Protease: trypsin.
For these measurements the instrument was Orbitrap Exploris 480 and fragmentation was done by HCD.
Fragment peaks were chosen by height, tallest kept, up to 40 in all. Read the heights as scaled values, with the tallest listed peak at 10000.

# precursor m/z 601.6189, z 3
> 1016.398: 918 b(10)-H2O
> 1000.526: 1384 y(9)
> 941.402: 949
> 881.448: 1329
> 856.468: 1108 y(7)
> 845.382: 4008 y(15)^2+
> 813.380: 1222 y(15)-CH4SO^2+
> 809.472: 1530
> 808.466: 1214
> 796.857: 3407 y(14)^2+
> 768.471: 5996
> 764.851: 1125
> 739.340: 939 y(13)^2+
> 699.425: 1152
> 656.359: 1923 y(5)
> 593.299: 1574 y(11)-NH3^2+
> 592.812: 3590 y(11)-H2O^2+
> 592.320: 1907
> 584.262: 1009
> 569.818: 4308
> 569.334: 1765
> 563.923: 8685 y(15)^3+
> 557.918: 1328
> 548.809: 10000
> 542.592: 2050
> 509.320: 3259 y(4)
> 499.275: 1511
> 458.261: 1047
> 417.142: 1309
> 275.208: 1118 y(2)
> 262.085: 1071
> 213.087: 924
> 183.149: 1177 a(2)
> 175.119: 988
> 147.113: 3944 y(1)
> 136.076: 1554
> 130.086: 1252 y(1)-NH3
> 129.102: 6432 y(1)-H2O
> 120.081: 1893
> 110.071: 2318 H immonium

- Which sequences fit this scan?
  LPDDC[Carbamidomethyl]TTGSSIM[Oxidation]PHKK - 99%